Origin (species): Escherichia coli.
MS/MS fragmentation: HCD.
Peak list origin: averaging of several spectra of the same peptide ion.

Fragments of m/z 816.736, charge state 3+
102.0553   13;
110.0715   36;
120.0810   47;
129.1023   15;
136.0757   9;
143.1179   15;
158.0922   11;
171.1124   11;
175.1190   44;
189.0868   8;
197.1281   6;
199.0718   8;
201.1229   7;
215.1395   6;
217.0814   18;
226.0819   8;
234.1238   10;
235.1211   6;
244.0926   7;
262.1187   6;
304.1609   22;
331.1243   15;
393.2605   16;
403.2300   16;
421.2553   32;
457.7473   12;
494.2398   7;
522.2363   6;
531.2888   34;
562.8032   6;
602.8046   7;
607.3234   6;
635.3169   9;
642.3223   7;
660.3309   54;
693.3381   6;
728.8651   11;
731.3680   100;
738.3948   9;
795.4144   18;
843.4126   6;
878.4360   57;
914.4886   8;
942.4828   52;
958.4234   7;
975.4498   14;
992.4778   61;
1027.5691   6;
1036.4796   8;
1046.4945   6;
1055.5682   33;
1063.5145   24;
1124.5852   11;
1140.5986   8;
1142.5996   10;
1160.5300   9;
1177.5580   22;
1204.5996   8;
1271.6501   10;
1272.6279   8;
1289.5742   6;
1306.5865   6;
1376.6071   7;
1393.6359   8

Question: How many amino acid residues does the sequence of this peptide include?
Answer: Its length is 22 residues.

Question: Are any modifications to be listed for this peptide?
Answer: No, there is none to report.

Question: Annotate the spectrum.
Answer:
mz,ion
731.3680,y(6)+
992.4778,y(8)+
878.4360,y(7)+
660.3309,y(5)+
942.4828,b(9)+
120.0810,imm F
175.1190,y(1)+
110.0715,imm H
531.2888,y(4)+
1055.5682,b(10)+
421.2553,b(4)+
1063.5145,y(9)+
1177.5580,y(10)+
304.1609,y(2)+
795.4144,b(8)+
217.0814,internal SE
403.2300,y(3)+
393.2605,a(4)+
331.1243,internal SEN
143.1179,a(2)+
975.4498,y(8)-NH3+
102.0553,imm E
171.1124,b(2)+
728.8651,b(14)++
1124.5852,b(11)-H2O+
158.0922,y(1)-NH3+
234.1238,internal NF-CO
1271.6501,b(12)+
1142.5996,b(11)+
136.0757,imm Y
635.3169,internal PGYGFL
1160.5300,y(10)-NH3+
738.3948,b(7)+
226.0819,internal EN-H2O
914.4886,a(9)+
199.0718,internal SE-H2O
189.0868,internal SE-CO
1393.6359,y(12)+
201.1229,internal LS
642.3223,y(5)-H2O+
1376.6071,y(12)-NH3+
244.0926,internal EN
1289.5742,y(11)-NH3+
1046.4945,y(9)-NH3+
262.1187,internal NF
562.8032,b(11)-H2O++
1027.5691,a(10)+
235.1211,internal HP
522.2363,internal PGYGF

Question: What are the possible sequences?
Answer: VAIHPGYGFLSENANFAEQVER
Confidence: 99%

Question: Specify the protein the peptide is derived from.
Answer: Biotin carboxylase (accC, P24182), residues 76 to 97.

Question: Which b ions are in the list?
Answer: b2, b4, b7, b8, b9, b10, b11, b12 and b14.

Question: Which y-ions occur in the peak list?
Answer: y1, y2, y3, y4, y5, y6, y7, y8, y9, y10 and y12.

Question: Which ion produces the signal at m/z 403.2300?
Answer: You are looking at y(3)+ at m/z 403.2300, which corresponds to the last 3 residues (VER), charge 1+.